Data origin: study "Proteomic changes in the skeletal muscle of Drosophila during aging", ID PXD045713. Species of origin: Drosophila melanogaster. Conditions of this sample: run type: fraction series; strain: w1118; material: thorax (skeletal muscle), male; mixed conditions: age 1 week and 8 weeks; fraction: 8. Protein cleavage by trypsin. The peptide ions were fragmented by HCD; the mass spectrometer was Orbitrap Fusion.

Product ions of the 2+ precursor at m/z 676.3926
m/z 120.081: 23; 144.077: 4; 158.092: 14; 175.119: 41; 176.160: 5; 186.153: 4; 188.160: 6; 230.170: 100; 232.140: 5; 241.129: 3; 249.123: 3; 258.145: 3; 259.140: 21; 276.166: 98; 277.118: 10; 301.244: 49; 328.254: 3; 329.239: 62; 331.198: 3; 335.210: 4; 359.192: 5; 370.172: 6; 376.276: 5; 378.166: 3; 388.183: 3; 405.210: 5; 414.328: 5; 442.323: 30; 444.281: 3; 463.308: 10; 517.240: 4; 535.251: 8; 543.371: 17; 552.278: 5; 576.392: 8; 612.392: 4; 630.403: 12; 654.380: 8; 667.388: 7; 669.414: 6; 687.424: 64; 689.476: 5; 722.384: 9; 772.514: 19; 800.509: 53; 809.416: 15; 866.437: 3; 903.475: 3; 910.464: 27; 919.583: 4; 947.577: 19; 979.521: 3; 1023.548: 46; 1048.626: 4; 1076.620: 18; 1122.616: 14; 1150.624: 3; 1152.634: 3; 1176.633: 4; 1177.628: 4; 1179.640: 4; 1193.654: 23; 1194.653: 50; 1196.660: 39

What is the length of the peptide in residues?
10 residues long.

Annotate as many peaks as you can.
y1+ +R at 175.119 | y2+ +T at 276.166 | y3+ +E at 405.210 | y4+ +F at 552.278 | y6+ +GI at 722.384 | y7+ +S at 809.416 | y8+ +T at 910.464 | y9+ +L at 1023.548 | b1+ +(+229.16)-V at 329.239 | b2+ +L at 442.323 | b3+ +T at 543.371 | b4+ +S at 630.403 | b5+ +G at 687.424 | b6+ +I at 800.509 | b7+ +F at 947.577 | b8+ +E at 1076.620 | y1-NH3+ at 158.092 | y2-NH3+ at 259.140 | y3-NH3+ at 388.183 | y4-NH3+ at 535.251 | b4-H2O+ at 612.392 | b5-H2O+ at 669.414 | a1+ at 301.244 | a2+ at 414.328 | a6+ at 772.514 | a7+ at 919.583 | a8+ at 1048.626 | precursor-H2O++ at 667.388 | internal FE-CO at 249.123 | internal SGI at 258.145 | internal FE at 277.118 | internal LTSG at 359.192 | internal FET at 378.166 | imm(F) at 120.081 | tag ion at 230.170

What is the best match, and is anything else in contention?
(+229.16)-VLTSGIFETR, very high, 99%

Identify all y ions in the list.
y1, y2, y3, y4, y6, y7, y8 and y9.

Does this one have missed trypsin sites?
The peptide contains none.

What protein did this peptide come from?
G protein alpha s subunit (Galphas, P20354), residues 190 to 199.

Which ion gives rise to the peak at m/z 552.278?
m/z 552.278 is assigned as y4+, that is, the last 4 residues (FETR), charge 1+.